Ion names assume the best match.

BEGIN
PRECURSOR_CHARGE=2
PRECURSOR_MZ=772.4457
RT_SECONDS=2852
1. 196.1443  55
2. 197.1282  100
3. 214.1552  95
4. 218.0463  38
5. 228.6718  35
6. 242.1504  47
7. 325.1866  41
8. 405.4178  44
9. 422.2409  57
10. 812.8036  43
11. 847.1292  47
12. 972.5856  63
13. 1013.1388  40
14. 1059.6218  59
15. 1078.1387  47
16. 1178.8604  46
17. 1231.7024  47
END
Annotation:
y4	422.2409
y9	972.5856
y10	1059.6218
y12	1231.7024
b2	242.1504
a2	214.1552
internal-PV	197.1282
internal-PVQ	325.1866
Likeliest peptide: QIATASPVQIIFAGK (90%)
PTMs: none | Chemical formula: C71H118N18O20 | Calculated monoisotopic mass: 1542.8770 Da | Intensity explained: 56% | Bonds covered: 5 of 14 | Protein match: Spermatogenesis-associated protein 20-like TRX domain-containing protein (CT1279, Q8KCX8) | Protein positions: 618-632 | Precursor neutral mass: 1542.877 Da | Residues whose order the peaks leave open: Q1-I2, T4-A5, P7-I11, F12-K15

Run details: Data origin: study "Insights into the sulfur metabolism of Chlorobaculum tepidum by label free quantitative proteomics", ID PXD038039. The sample is from Chlorobaculum tepidum TLS. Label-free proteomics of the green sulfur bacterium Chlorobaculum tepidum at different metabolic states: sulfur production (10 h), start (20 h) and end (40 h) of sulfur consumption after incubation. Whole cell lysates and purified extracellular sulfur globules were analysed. Sample conditions: material: extracellular sulfur globules; time: 20 hours post incubation. The digestion used trypsin. Fragmented by HCD.